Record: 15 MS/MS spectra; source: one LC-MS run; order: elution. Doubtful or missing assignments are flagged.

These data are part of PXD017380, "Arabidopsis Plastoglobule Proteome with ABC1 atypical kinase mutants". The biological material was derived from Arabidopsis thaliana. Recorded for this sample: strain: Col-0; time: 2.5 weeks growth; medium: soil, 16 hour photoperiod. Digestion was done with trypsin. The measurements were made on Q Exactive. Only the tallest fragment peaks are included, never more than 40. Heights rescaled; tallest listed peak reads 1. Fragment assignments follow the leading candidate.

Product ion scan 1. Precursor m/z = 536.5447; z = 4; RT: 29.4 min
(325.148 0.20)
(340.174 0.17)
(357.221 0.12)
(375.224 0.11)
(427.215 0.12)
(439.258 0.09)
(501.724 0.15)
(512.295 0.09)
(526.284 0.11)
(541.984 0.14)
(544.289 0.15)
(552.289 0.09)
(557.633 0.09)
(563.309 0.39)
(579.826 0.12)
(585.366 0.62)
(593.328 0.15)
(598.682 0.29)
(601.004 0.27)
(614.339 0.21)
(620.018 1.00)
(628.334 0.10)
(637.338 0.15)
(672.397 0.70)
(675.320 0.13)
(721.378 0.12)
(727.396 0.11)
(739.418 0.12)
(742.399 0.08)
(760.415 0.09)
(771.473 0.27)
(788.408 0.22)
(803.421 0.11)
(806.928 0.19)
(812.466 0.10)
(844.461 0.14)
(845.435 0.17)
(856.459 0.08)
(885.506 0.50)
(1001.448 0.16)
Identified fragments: 325.148: b4-H2O; 375.224: y3; 439.258: internal PIEV; 563.309: y15+++; 585.366: y5; 601.004: y16+++; 620.018: y17+++; 672.397: y6; 727.396: b14-H2O++; 771.473: y7; 812.466: y15-CH4SO++; 844.461: y15++; 885.506: y8
Plausible peptides:
- EGVGLNM[Oxidation]RSIGKNVSPIEVK - 0.90
Neutral mass: 2142.150 Da

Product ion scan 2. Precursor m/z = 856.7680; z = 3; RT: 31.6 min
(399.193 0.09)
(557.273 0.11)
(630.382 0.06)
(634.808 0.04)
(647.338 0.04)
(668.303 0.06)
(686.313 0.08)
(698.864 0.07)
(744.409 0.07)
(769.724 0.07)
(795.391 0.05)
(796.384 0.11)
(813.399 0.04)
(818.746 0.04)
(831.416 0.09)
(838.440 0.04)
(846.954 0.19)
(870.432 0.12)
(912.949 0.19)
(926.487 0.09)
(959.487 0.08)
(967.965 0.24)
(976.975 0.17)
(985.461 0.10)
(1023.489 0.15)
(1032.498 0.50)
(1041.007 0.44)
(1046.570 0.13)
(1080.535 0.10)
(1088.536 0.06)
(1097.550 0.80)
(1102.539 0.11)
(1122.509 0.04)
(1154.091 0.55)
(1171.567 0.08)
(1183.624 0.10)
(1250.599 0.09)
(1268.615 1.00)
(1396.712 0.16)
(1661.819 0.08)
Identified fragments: 399.193: y3; 557.273: y5; 634.808: y12++; 668.303: y6-H2O; 686.313: y6; 698.864: y13++; 744.409: b6; 831.416: y16++; 870.432: y8; 912.949: y17++; 967.965: y18-H2O++; 976.975: y18++; 985.461: y9; 1032.498: y19-NH3++; 1041.007: y19++; 1088.536: y20-H2O++; 1097.550: y20++; 1154.091: b21++; 1171.567: y11; 1250.599: y12-H2O; 1268.615: y12; 1396.712: y13; 1661.819: y16
Plausible peptides:
- NFLIQQYAGHKPSVDAIESAHDK - 0.99
Neutral mass: 2567.282 Da

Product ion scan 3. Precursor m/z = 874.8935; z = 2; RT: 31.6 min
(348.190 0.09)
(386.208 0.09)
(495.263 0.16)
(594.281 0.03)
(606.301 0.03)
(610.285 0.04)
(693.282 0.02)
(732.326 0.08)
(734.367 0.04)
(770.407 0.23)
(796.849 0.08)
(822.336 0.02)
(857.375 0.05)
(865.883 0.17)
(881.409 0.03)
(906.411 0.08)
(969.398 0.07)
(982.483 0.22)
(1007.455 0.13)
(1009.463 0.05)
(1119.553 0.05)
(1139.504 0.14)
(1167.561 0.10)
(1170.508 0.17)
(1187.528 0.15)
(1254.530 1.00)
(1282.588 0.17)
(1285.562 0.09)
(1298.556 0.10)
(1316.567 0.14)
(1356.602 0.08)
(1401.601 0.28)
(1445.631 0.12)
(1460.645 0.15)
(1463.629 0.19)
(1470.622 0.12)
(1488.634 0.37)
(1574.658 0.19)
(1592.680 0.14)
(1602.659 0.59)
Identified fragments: 348.190: y3; 495.263: y4; 594.281: y9++; 610.285: y5; 732.326: y11++; 796.849: y12++; 865.883: prec-H2O++; 881.409: b7; 1007.455: y8-NH3; 1139.504: b9; 1170.508: y9-NH3; 1187.528: y9; 1254.530: b10; 1298.556: y10-H2O; 1316.567: y10; 1401.601: b11; 1445.631: y11-H2O; 1460.645: a12; 1463.629: y11; 1470.622: b12-H2O; 1488.634: b12; 1574.658: y12-H2O; 1592.680: y12; 1602.659: b13
Plausible peptides:
- GVEFEYREEDFSNK - 0.99
Neutral mass: 1747.772 Da

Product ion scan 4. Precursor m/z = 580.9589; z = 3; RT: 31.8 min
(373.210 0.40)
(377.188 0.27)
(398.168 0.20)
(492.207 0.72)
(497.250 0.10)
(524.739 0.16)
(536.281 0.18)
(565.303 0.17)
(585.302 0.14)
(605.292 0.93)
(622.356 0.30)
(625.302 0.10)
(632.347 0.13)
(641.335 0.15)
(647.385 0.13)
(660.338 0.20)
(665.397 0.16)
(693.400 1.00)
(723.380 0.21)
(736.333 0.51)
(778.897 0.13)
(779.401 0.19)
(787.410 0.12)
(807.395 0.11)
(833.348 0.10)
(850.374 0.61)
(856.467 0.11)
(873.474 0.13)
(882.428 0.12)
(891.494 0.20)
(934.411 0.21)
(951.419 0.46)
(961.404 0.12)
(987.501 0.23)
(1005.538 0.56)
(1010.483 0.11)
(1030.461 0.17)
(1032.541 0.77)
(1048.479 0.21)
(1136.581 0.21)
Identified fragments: 492.207: y4; 524.739: y9++; 565.303: internal PGLPEA; 605.292: y5; 622.356: b6; 665.397: a7; 693.400: b7; 736.333: y6; 833.348: y7-NH3; 850.374: y7; 873.474: b9-H2O; 891.494: b9; 951.419: y8; 1005.538: b10; 1030.461: y9-H2O; 1048.479: y9; 1136.581: b11
Plausible peptides:
- KPGLPEAPTNMLDDSR - 0.90
Neutral mass: 1739.855 Da

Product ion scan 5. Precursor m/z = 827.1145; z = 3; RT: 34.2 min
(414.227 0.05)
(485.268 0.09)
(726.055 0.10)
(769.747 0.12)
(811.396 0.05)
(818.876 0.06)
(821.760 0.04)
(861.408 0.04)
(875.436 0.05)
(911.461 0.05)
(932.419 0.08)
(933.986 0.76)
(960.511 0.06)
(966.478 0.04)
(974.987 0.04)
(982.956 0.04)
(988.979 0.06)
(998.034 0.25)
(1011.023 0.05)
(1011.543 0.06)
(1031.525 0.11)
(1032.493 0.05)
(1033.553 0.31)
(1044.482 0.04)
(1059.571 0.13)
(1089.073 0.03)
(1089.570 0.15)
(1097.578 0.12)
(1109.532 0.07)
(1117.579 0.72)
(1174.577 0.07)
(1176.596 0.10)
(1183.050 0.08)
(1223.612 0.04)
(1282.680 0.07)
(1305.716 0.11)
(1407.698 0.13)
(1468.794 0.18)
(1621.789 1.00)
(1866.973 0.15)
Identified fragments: 414.227: b4; 485.268: b5; 769.747: y21+++; 933.986: y17++; 960.511: y9; 998.034: y18++; 1011.543: b10; 1033.553: y19++; 1059.571: y10; 1089.073: y20-NH3++; 1097.578: y20++; 1117.579: b21++; 1305.716: y12; 1468.794: y13; 1866.973: y17
Plausible peptides:
- TAIQAKPDSVYFVVSRGAEVDVK - 0.90
Neutral mass: 2478.322 Da

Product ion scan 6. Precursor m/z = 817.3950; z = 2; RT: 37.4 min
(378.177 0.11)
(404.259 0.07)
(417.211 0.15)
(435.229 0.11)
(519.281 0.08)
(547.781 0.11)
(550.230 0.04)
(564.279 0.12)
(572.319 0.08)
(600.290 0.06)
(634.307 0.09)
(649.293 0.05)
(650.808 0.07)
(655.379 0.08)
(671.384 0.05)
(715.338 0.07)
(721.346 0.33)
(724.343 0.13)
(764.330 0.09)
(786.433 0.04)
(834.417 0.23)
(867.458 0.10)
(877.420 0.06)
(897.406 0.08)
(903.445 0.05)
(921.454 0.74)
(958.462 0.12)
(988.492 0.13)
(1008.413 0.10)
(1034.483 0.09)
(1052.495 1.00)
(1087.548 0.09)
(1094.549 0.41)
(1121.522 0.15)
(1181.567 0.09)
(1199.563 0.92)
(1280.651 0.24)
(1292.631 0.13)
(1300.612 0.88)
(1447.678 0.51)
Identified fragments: 417.211: b4-H2O; 435.229: b4; 519.281: y4; 564.279: b5-H2O; 600.290: y10++; 634.307: y5; 650.808: y11++; 715.338: y12-H2O++; 721.346: y6; 724.343: y12++; 834.417: y7; 903.445: y8-H2O; 921.454: y8; 1034.483: y9-H2O; 1052.495: y9; 1181.567: y10-H2O; 1199.563: y10; 1300.612: y11; 1447.678: y12
Plausible peptides:
- SVFTFMSLSDDEKK - 0.99
Neutral mass: 1632.775 Da

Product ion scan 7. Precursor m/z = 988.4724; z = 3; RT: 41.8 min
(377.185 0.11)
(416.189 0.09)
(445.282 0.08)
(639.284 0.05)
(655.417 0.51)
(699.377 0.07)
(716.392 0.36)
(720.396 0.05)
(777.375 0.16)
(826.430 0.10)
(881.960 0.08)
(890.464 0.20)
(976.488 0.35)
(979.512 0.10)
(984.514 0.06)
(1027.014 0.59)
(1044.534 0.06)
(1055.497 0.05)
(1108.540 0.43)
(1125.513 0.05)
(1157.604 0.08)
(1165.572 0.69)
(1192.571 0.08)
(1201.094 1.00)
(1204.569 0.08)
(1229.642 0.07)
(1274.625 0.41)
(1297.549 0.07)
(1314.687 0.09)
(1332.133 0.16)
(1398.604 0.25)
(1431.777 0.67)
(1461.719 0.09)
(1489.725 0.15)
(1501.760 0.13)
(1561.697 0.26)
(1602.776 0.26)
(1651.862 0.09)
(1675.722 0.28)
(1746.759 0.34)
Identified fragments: 445.282: y5; 655.417: y7; 716.392: y14++; 826.430: y16++; 881.960: y17-NH3++; 890.464: y17++; 976.488: y19++; 1027.014: y20++; 1108.540: y21++; 1165.572: y22++; 1192.571: y23-NH3++; 1201.094: y23++; 1274.625: y24++; 1431.777: y14; 1651.862: y16
Plausible peptides:
- TAENFANYTGDQGYPGGRFFDPLGLAGK - 0.90
Neutral mass: 2962.395 Da

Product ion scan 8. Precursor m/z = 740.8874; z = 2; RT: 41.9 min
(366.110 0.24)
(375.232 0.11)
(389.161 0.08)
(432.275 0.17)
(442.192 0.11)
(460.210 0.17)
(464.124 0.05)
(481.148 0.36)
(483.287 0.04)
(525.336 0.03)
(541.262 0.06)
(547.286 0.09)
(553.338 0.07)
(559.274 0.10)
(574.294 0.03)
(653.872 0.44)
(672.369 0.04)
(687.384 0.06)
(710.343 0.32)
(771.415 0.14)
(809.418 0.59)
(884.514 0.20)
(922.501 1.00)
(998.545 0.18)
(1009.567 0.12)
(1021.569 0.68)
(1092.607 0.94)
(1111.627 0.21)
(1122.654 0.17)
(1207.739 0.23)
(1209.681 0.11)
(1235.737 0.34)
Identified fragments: 389.161: b4; 442.192: b5-H2O; 460.210: b5; 541.262: b6-H2O; 547.286: y5; 559.274: b6; 672.369: b7; 710.343: y6; 771.415: b8; 809.418: y7; 922.501: y8; 1021.569: y9; 1092.607: y10
Plausible peptides:
- DSSVAVIVYDVASR - 0.90
Protein: Ras-related protein RABH1b (RABH1B, O80501); Neutral mass: 1479.760 Da

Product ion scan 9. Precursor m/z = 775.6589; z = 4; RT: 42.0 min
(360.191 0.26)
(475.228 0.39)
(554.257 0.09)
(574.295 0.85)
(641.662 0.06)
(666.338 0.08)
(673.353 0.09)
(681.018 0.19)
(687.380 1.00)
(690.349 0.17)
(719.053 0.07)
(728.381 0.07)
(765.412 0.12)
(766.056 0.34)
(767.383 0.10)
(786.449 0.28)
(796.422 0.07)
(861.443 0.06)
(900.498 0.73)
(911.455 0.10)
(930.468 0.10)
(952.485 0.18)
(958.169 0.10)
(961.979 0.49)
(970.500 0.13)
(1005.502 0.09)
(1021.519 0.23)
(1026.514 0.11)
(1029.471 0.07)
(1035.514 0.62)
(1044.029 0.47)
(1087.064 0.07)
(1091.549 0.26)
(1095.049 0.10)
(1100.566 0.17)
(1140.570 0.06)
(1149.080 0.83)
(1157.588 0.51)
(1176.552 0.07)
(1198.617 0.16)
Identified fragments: 475.228: y4; 574.295: y5; 666.338: b6-H2O; 687.380: y6; 765.412: b7-H2O; 786.449: y7; 861.443: b16-NH3++; 900.498: y8; 958.169: y26+++; 961.979: b18-NH3++; 970.500: b18++; 1035.514: b19-NH3++; 1044.029: b19++; 1091.549: b20-H2O++; 1095.049: y20++; 1100.566: b20++; 1149.080: b21-NH3++; 1157.588: b21++; 1198.617: b22-NH3++
Plausible peptides:
- QVIDDIVKSSSLQSHTSNFLNVLVDANR - 0.90
Protein: ATP synthase subunit delta, chloroplastic (ATPD, Q9SSS9); Neutral mass: 3098.606 Da

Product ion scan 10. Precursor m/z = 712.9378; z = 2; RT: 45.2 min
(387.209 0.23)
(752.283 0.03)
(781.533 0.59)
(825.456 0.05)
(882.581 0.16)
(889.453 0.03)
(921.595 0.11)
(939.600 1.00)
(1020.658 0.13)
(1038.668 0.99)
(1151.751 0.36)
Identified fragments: 387.209: b3; 781.533: y7; 882.581: y8; 921.595: y9-H2O; 939.600: y9; 1020.658: y10-H2O; 1038.668: y10; 1151.751: y11
Plausible peptides:
- SWIVGTPLGIIIR - 0.90
Neutral mass: 1423.861 Da

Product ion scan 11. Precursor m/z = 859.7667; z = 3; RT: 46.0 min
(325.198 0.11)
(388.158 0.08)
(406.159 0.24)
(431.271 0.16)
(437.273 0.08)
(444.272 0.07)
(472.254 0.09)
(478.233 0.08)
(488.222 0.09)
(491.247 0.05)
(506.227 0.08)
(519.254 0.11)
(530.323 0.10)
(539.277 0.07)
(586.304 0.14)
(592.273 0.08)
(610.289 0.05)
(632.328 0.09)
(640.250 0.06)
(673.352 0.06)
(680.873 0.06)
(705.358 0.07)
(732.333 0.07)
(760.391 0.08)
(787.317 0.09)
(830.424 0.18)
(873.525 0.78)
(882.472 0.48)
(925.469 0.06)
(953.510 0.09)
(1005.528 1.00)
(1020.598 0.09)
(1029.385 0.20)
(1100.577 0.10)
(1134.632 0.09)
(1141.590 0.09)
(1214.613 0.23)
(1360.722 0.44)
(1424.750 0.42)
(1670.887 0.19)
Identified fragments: 388.158: b3-H2O; 406.159: b3; 519.254: b4; 530.323: y5; 632.328: b5; 680.873: y12++; 732.333: internal PENFPF; 760.391: b6; 830.424: y15++; 873.525: y8; 1020.598: y9; 1134.632: y10; 1360.722: y12
Plausible peptides:
- EEFLIQASPSDPENFPFVVLGNK - 0.45
- EEFLIQASPSDPENFPFVVIGNK - 0.45
Neutral mass: 2576.278 Da

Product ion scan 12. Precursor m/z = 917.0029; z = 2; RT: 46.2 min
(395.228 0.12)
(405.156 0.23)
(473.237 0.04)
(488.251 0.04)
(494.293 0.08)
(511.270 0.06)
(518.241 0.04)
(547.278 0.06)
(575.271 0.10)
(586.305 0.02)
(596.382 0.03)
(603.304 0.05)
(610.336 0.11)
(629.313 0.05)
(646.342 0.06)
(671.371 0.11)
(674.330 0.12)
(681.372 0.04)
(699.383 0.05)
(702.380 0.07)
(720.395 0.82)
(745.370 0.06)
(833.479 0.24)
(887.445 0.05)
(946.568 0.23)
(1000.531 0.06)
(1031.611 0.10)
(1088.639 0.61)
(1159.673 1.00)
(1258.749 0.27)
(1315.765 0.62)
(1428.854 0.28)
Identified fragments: 518.241: b4; 575.271: b5; 646.342: a6; 674.330: b6; 1159.673: y9; 1258.749: y10; 1315.765: y11
Plausible peptides:
- FPLC[Carbamidomethyl]GVFIDKHKMLK - 0.55
- FPC[Carbamidomethyl]LGVFIDKHKMLK - 0.05
- none of these - 0.40
Neutral mass: 1831.991 Da

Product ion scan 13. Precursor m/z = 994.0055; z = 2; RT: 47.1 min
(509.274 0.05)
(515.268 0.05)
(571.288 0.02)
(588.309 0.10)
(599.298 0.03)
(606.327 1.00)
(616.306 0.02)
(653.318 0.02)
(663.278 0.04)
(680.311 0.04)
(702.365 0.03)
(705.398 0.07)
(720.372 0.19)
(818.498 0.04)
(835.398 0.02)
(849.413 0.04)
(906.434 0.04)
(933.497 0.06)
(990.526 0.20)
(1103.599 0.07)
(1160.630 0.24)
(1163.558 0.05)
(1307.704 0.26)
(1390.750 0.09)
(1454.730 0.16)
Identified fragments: 509.274: y4; 515.268: b5-H2O; 588.309: y5-H2O; 606.327: y5; 616.306: b6-CH4SO; 663.278: b6-NH3; 680.311: b6; 705.398: y6; 933.497: y8; 990.526: y9; 1103.599: y10; 1160.630: y11; 1307.704: y12; 1454.730: y13
Plausible peptides:
- NAFSLM[Oxidation]FGLGDLVPFTNK - 0.99
Neutral mass: 1985.996 Da

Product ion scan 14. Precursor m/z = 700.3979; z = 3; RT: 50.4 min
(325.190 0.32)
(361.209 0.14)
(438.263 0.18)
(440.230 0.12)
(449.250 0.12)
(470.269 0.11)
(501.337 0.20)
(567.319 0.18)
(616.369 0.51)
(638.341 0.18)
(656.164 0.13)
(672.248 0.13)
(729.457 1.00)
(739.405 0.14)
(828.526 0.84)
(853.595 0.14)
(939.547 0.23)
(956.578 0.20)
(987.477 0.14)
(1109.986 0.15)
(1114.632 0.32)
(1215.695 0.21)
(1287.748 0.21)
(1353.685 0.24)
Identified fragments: 325.190: internal PVGA; 501.337: y4; 616.369: y5; 729.457: y6; 828.526: y7; 939.547: y8-NH3; 956.578: y8; 1114.632: y10; 1215.695: y11; 1353.685: b14-NH3
Plausible peptides:
- VFPVGAIEATGTQVLDQILK - 0.90
Neutral mass: 2098.172 Da

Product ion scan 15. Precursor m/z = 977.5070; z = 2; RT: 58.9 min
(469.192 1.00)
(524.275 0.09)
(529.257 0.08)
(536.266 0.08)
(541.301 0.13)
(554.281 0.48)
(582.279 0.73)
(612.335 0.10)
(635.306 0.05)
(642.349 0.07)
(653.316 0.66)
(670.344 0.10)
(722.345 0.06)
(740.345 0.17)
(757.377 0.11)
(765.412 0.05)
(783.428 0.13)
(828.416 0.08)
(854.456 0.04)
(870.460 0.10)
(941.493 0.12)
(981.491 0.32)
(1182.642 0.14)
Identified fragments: 469.192: b4; 554.281: a5; 582.279: b5; 635.306: b6-H2O; 653.316: b6; 740.345: b7; 981.491: b9
Plausible peptides:
- [Gln->pyro-Glu]-QLEDIASQLELGEIQLAT - 0.90
Protein: ATP synthase subunit delta, chloroplastic (ATPD, Q9SSS9); Neutral mass: 1952.999 Da